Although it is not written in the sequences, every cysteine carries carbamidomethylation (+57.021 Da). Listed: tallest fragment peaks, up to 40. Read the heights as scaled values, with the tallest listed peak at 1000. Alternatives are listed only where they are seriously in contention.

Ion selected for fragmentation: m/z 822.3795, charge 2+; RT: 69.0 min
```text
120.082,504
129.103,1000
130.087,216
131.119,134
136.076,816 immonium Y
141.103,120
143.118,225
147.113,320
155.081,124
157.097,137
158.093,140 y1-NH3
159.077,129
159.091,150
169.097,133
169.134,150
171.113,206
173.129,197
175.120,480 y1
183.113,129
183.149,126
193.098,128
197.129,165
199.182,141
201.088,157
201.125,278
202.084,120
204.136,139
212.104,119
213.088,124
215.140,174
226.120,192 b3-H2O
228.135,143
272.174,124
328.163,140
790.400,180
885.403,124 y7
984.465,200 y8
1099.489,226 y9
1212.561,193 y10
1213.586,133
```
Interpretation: GSVGMLDVNTMNYSR, highly likely, 90%
Formula: C67H110N20O24S2; Cleavages seen: 5 of 14; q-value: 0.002

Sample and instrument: Species in the dataset: Candidatus Kuenenia stuttgartensis and Candidatus Brocadia sapporoensis. The digesting enzyme was trypsin. Note that the data were acquired on Q Exactive with HCD fragmentation.